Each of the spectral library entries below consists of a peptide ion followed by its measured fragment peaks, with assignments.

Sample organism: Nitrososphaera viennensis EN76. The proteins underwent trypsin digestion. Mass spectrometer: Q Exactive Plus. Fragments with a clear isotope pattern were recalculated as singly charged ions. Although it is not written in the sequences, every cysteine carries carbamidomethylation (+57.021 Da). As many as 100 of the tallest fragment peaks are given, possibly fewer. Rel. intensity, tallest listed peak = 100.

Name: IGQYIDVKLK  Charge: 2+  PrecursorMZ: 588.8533
84.045 [6] = imm. Q-17
84.081 [6] = imm. K-17
86.097 [100] = imm. L/I
97.423 [3]
101.071 [39] = imm. Q
103.112 [3]
104.053 [2]
120.081 [5]
129.102 [25] = y1-18
136.076 [5] = imm. Y
147.113 [14] = y1
171.113 [14] = b2
186.087 [16] = int. GQ
188.139 [4]
207.563 [2]
260.197 [11] = y2
292.662 [2]
299.171 [20] = b3
388.291 [9] = y3
392.181 [3] = int. YID
409.671 [2]
434.237 [2] = a4
445.214 [2]
456.277 [3]
462.235 [4] = b4
487.360 [9] = y4
494.795 [10] = y8-18^2
532.310 [3] = y9^2
602.384 [20] = y5
715.468 [23] = y6
878.533 [38] = y7
1063.606 [16] = y9
Assignment confidence: 99%

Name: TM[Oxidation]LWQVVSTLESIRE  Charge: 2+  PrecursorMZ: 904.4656
197.684 [6]
214.053 [11]
223.486 [22]
242.496 [5]
249.090 [64] = b2
251.102 [12]
279.098 [48]
288.204 [16]
304.161 [7] = y2
362.175 [53] = b3
392.181 [100]
436.386 [6]
441.146 [6]
504.280 [7] = y4
505.266 [32]
548.261 [7]
558.162 [6]
604.339 [7]
934.481 [39] = y8
1033.552 [75] = y9
1132.621 [47] = y10
1260.679 [44] = y11
1446.756 [10] = y12
2214.689 [10]
Assignment confidence: 99%

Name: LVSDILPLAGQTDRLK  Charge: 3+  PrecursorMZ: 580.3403
147.113 [1] = y1
183.149 [6] = int. LP-28
185.165 [68] = a2
199.181 [1]
201.124 [1] = int. DI-28
203.066 [4] = int. SD
211.145 [5] = int. LP
213.160 [21] = b2
229.118 [3] = int. DI
282.181 [3] = b3-18
288.156 [4]
302.134 [1] = int. VSD
316.150 [44] = int. SDI
415.218 [3] = b4
416.298 [5] = y3
429.232 [4] = int. SDIL
632.372 [2] = y5
760.428 [3] = y6
817.450 [15] = y7
888.494 [16] = y8
1001.579 [5] = y9
1081.604 [3] = y10-17
1098.627 [100] = y10
1211.712 [13] = y11
1526.854 [8] = y14
Assignment confidence: 99%